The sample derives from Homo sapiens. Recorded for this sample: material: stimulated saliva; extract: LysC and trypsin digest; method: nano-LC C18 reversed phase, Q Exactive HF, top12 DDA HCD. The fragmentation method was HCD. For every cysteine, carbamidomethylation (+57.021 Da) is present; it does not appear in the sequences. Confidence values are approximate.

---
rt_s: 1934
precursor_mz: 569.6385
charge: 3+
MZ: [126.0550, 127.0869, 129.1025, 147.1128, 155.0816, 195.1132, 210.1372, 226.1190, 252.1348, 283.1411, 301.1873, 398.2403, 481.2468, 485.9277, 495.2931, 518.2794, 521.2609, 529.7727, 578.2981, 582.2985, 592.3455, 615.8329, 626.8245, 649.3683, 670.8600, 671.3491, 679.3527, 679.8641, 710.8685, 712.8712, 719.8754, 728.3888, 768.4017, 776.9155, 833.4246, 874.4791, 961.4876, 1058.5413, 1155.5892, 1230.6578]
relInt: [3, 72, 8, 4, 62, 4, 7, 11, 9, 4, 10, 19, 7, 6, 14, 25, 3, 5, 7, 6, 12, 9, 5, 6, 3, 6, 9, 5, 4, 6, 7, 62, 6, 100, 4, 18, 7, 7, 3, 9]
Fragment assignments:
* 127.0869 = a2
* 129.1025 = y1-H2O
* 147.1128 = y1
* 155.0816 = b2
* 195.1132 = internal PP
* 226.1190 = internal PQ
* 252.1348 = b3
* 283.1411 = internal PQG
* 301.1873 = y3
* 398.2403 = y4
* 485.9277 = y15³⁺
* 495.2931 = y5
* 518.2794 = y16³⁺
* 521.2609 = b11-NH3²⁺
* 529.7727 = b11²⁺
* 582.2985 = internal PQGGNK
* 592.3455 = y6
* 615.8329 = y13²⁺
* 649.3683 = y7
* 671.3491 = y14-NH3²⁺
* 679.8641 = y14²⁺
* 719.8754 = y15-NH3²⁺
* 728.3888 = y15²⁺
* 768.4017 = y16-NH3²⁺
* 776.9155 = y16²⁺
* 833.4246 = b9
* 874.4791 = y9
* 1058.5413 = b11
* 1230.6578 = y13
Best candidate: GPPPQGGNKPQGPPPPGK (confident, 99%)
Monoisotopic mass: 1705.8900 Da
Bond coverage: 11 of 17
Precursor neutral mass: 1705.894 Da